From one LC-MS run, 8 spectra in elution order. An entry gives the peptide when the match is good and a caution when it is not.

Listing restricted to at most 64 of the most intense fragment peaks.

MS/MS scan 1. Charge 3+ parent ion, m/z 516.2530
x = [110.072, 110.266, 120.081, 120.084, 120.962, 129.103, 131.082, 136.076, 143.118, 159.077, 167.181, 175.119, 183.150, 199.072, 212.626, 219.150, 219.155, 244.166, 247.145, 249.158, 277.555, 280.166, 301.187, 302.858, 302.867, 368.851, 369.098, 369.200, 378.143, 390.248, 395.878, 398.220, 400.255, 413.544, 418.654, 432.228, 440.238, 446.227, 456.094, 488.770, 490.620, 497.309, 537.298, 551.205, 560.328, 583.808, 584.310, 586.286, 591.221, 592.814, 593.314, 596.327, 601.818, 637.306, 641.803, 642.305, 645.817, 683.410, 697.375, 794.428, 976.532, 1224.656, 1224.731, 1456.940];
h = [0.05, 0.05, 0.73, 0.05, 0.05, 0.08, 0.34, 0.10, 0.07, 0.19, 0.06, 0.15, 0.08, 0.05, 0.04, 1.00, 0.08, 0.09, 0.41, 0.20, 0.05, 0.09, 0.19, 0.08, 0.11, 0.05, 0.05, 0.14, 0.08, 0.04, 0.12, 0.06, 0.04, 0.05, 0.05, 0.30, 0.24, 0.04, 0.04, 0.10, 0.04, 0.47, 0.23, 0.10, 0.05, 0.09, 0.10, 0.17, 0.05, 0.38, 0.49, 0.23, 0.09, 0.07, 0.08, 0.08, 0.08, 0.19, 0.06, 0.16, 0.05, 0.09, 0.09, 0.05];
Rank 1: FVEPLS[+79.9663]PTGVAGHR
Conf.: 99%
Lower-ranked matches: none
Cleavages seen: 8 of 13 | Order taken from the database: F1-V2, P4-S6, G9-V10, G12-H13
What each peak is: 175.12 y(1), 369.20 y(3), 440.24 y(4), 596.33 y(6), 697.38 y(7), 794.43 y(8), 586.29 y(11)++, 247.15 b(2), 432.23 y(9)-H3PO4++, 976.53 y(10)-H3PO4, 488.77 y(10)-H3PO4++, 537.30 y(11)-H3PO4++, 601.82 y(12)-H3PO4++, 641.80 y(12)-H2O++, 219.15 a(2), 131.08 int. TG-CO, 159.08 int. TG, 378.14 int. PLS[+79.9663], 110.07 imm(H), 120.08 imm(F), 642.31 y(12)-H2O++ isotope

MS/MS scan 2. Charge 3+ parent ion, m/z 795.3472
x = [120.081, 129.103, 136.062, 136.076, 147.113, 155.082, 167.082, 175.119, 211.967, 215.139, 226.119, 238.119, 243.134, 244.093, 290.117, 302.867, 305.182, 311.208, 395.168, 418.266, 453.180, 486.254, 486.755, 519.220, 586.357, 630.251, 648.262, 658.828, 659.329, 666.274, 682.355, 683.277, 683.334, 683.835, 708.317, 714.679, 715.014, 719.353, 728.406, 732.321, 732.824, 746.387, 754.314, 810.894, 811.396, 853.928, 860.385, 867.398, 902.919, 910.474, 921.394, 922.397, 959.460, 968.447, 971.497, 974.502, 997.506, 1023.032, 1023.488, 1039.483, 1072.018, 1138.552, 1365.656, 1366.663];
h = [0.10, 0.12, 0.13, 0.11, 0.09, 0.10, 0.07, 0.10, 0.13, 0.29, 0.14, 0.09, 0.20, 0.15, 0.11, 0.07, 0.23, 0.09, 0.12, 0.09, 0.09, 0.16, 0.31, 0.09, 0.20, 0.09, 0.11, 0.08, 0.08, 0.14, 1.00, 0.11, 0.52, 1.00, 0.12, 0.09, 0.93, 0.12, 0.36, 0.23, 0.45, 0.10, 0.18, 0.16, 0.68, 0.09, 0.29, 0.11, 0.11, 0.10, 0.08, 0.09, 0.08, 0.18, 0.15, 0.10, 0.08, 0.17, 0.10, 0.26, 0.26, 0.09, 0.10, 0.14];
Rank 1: SSSFGAEPSAPGGGGS[+79.9663]PGAC[+57.0215]PALGTK
Conf.: 90%
Lower-ranked matches: none
Cleavages seen: 9 of 25 | Order taken from the database: F4-E7, P8-A10, P11-S16, P17-A19, P21-A22, G24-T25
What each peak is: 147.11 y(1), 305.18 y(3), 418.27 y(4), 586.36 y(6), 746.39 y(7), 971.50 y(10), 486.25 y(10)++, 732.32 y(16)++, 708.32 y(23)+++, 666.27 b(7), 921.39 b(10), 129.10 y(1)-H2O, 1365.66 y(16)-H3PO4, 683.33 y(16)-H3PO4++, 810.89 y(19)-H3PO4++, 244.09 b(3)-H2O, 519.22 b(6)-H2O, 648.26 b(7)-H2O, 226.12 int. APG, 120.08 imm(F), 922.40 b(10) isotope, 1366.66 y(16)-H3PO4 isotope

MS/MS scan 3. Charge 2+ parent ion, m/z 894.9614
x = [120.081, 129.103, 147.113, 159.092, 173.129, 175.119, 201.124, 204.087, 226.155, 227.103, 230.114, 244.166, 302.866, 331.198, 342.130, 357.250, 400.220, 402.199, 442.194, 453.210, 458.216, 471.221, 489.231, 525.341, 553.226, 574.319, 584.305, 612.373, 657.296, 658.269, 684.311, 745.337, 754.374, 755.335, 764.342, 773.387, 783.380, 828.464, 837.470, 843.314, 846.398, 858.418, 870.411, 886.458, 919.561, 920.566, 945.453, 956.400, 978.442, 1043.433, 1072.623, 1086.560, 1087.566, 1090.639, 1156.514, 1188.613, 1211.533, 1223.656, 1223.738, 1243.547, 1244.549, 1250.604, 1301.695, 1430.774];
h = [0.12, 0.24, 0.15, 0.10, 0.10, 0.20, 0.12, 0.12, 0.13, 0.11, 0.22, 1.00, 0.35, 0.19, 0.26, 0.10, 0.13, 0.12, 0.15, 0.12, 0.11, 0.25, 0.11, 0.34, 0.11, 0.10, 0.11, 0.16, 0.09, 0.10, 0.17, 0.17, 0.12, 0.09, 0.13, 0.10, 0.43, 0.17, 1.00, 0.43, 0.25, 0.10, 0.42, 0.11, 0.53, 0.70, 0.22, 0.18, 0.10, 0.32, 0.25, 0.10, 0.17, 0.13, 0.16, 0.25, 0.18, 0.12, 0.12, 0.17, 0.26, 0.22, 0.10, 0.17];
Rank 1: LSSGGSITS[+79.9663]PPLSPALPK
Conf.: 98%
Lower-ranked matches: none
Cleavages seen: 10 of 17 | Order taken from the database: L1-S2, S3-G5, I7-T8, P10-L12, P14-A15
What each peak is: 147.11 y(1), 244.17 y(2), 357.25 y(3), 525.34 y(5), 612.37 y(6), 919.56 y(9), 1086.56 y(10), 201.12 b(2), 402.20 b(5), 489.23 b(6), 129.10 y(1)-H2O, 226.16 y(2)-H2O, 471.22 b(6)-H2O, 584.31 b(7)-H2O, 173.13 a(2)

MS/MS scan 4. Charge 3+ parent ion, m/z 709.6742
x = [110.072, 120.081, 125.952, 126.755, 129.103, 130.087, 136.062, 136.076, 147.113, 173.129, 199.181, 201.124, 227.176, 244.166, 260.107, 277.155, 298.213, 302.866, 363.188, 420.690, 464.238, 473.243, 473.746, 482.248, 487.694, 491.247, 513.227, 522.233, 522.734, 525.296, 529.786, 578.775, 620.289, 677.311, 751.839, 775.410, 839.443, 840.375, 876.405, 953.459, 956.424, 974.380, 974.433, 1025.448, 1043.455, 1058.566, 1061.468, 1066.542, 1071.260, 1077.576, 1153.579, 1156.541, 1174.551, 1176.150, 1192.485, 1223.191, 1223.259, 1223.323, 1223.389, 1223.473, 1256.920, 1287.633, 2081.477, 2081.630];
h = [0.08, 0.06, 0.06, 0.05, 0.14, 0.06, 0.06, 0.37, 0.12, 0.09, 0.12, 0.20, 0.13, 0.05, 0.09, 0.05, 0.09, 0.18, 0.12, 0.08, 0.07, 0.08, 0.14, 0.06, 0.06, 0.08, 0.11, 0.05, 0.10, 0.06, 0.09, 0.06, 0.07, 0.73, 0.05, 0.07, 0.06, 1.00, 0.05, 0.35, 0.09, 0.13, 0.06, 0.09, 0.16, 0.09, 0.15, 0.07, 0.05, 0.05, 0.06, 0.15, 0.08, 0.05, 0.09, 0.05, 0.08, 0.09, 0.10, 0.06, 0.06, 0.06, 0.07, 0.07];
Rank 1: LIHNDS[+79.9663]LTSLIYGEQSEK
Conf.: 99%
Lower-ranked matches: none
Cleavages seen: 10 of 17 | Order taken from the database: H3-T8, S16-E17
What each peak is: 147.11 y(1), 363.19 y(3), 491.25 y(4), 620.29 y(5), 677.31 y(6), 840.38 y(7), 420.69 y(7)++, 953.46 y(8), 1066.54 y(9), 1153.58 y(10), 227.18 b(2), 974.43 b(8), 1061.47 b(9), 1174.55 b(10), 1287.63 b(11), 129.10 y(1)-H2O, 130.09 y(1)-NH3, 775.41 b(7)-H3PO4, 956.42 b(8)-H2O, 1043.46 b(9)-H2O, 482.25 b(9)-H3PO4++, 522.23 b(9)-H2O++, 1156.54 b(10)-H2O, 578.78 b(10)-H2O++, 199.18 a(2), 173.13 int. SL-CO, 201.12 int. SL, 277.16 int. IY, 110.07 imm(H), 136.08 imm(Y)

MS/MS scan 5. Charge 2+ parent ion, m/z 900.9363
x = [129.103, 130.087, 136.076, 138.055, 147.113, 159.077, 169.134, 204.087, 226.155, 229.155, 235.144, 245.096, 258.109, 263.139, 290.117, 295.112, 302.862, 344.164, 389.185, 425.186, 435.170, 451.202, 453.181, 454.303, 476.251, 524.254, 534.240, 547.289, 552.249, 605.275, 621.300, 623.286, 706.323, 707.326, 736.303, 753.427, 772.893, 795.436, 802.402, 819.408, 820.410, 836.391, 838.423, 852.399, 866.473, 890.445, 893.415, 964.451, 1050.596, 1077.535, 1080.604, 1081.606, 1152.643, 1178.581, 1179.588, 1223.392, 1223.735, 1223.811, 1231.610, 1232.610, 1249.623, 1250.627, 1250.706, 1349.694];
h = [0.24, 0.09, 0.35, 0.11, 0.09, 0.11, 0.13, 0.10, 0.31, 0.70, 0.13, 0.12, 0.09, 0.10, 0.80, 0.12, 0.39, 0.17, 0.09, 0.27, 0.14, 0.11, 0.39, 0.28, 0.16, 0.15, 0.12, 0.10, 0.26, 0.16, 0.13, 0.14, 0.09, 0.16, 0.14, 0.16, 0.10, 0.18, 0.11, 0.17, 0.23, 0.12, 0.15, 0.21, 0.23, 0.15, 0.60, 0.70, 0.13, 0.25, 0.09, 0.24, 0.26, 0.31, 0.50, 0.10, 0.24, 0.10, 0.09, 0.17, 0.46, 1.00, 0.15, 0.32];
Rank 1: TGMYVATLAGSQS[+79.9663]PKPL
Conf.: 99%
Lower-ranked matches: none
Cleavages seen: 12 of 16 | Order taken from the database: T1-G2, S11-Q12, P14-K15, P16-L17
What each peak is: 229.16 y(2), 454.30 y(4), 621.30 y(5), 836.39 y(7), 893.42 y(8), 964.45 y(9), 1077.54 y(10), 1178.58 y(11), 1249.62 y(12), 159.08 b(2), 290.12 b(3), 453.18 b(4), 552.25 b(5), 623.29 b(6), 795.44 y(8)-H3PO4, 866.47 y(9)-H3PO4, 1080.60 y(11)-H3PO4, 1231.61 y(12)-H2O, 1250.71 y(13)-H3PO4, 435.17 b(4)-H2O, 534.24 b(5)-H2O, 605.28 b(6)-H2O, 706.32 b(7)-H2O, 819.41 b(8)-H2O, 890.45 b(9)-H2O, 425.19 a(4), 524.25 a(5), 226.16 int. PK, 235.14 int. YV-CO, 263.14 int. YV, 295.11 int. MY, 451.20 int. GMYV, 136.08 imm(Y)

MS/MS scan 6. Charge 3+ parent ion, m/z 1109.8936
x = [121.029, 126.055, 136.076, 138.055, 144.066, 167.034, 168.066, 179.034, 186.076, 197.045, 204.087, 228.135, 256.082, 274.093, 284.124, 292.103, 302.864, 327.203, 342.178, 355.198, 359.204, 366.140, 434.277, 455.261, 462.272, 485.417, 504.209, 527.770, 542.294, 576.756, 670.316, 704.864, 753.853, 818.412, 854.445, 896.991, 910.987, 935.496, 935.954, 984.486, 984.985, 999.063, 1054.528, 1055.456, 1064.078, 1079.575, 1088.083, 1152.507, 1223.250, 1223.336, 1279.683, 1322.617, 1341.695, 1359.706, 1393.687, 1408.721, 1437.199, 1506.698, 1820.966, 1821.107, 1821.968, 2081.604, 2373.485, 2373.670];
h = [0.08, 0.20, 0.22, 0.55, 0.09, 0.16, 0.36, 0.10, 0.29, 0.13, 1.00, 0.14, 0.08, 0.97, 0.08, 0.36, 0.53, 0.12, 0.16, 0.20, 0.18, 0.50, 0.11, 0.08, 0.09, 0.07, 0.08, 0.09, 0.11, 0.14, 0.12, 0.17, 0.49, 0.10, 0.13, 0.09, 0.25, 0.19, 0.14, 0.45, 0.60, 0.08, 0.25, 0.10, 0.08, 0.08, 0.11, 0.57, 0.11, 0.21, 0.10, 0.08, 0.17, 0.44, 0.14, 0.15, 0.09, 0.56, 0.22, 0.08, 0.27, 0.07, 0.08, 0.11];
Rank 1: LNNLSPAPHLASGSPPPGLPSGLPSGLQS[+79.9663]GSPSR at M+1
Conf.: 50%
Lower-ranked matches: LNNLSPAPHLASGSPPPGLPSGLPSGLQSGS[+79.9663]PSR at M+1 - 35%
What each peak is for the leading candidate: 359.20 y(3), 1055.46 y(10), 1152.51 y(11), 576.76 y(11)++, 1322.62 y(13), 1506.70 y(15), 753.85 y(15)++, 935.95 y(19)++, 984.49 y(20)++, 228.14 b(2), 342.18 b(3), 455.26 b(4), 542.29 b(5), 1359.71 b(14), 854.45 b(18)++, 1820.97 b(19), 910.99 b(19)++, 1088.08 b(23)++, 1054.53 y(11)-H3PO4, 527.77 y(11)-H3PO4++, 1408.72 y(15)-H3PO4, 704.86 y(15)-H3PO4++, 935.50 y(20)-H3PO4++, 1341.70 b(14)-H2O, 1079.58 b(23)-NH3++, 355.20 int. GLPS, 462.27 int. PPPGL, 984.99 y(20)++ isotope, 1821.97 b(19) isotope

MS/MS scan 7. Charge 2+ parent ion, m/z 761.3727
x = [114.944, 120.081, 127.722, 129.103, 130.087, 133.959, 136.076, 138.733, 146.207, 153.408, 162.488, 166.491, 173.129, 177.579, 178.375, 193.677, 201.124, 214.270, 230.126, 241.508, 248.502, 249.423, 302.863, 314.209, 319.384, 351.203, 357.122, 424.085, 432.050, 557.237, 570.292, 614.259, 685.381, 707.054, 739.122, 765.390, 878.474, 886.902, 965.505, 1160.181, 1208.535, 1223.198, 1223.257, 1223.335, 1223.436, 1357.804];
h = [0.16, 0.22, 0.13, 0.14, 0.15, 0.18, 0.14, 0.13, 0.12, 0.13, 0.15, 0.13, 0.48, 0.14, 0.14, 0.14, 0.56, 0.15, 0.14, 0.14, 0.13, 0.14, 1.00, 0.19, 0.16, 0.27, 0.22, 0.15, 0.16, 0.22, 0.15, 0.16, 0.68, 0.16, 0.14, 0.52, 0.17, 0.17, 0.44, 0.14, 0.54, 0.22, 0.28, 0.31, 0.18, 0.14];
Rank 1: SLLY[+79.9663]SIGNGSVFGK
Conf.: 90%
Lower-ranked matches: none
Cleavages seen: 6 of 13 | Order taken from the database: S1-L2, G7-V11, F12-K14
What each peak is: 351.20 y(3), 765.39 y(8), 878.47 y(9), 965.51 y(10), 1208.54 y(11), 201.12 b(2), 314.21 b(3), 557.24 b(4), 129.10 y(1)-H2O, 130.09 y(1)-NH3, 173.13 a(2), 120.08 imm(F), 136.08 imm(Y)

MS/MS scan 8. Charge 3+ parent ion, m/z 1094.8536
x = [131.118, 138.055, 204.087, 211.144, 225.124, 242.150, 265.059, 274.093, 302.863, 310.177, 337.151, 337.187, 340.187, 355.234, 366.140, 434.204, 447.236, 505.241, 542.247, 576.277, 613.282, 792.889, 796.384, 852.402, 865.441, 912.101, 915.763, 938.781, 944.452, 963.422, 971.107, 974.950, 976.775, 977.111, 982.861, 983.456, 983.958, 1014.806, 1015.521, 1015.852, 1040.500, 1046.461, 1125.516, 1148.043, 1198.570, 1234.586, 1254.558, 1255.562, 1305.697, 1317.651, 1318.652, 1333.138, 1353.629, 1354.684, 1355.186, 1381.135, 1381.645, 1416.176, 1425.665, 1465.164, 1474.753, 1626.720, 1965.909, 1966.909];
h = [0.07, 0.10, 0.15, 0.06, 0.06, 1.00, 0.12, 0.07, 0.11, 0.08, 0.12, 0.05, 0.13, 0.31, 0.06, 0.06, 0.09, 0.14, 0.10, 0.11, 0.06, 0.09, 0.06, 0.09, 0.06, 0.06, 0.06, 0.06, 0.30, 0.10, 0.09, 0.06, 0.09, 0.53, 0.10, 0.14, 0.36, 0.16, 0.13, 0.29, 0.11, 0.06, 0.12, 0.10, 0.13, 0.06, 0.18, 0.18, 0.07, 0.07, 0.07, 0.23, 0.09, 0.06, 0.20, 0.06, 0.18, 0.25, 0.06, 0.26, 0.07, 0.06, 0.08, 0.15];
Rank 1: LQLPS[+79.9663]PTATSQLPLESDAVEC[+57.0215]LNYQHYK
Conf.: 60%
Lower-ranked matches: LQLPSPTATS[+79.9663]QLPLESDAVEC[+57.0215]LNYQHYK - 10%; LQLPSPT[+79.9663]ATSQLPLESDAVEC[+57.0215]LNYQHYK - 10%; LQLPSPTAT[+79.9663]SQLPLESDAVEC[+57.0215]LNYQHYK - 5%
What each peak is for the leading candidate: 310.18 y(2), 447.24 y(3), 852.40 y(6), 1125.52 y(8), 1254.56 y(9), 1353.63 y(10), 1626.72 y(13), 1965.91 y(16), 983.46 y(16)++, 976.78 y(25)+++, 242.15 b(2), 355.23 b(3), 1317.65 b(12), 974.95 y(16)-NH3++, 225.12 b(2)-NH3, 340.19 int. PLE, 542.25 int. PLESD, 613.28 int. PLESDA, 1255.56 y(9) isotope, 1318.65 b(12) isotope, 1966.91 y(16) isotope

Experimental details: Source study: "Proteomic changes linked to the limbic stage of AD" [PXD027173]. Sample organism: Homo sapiens. Recorded for this sample: material: brain tissue, entorhinal cortex; clinical group: Alzheimer's disease (Braak stage III-IV); extract: Fe(III)-IMAC phosphopeptide enrichment. The protein sample was treated with trypsin for digestion. Tandem mass spectra were obtained on Q Exactive HF by means of HCD fragmentation.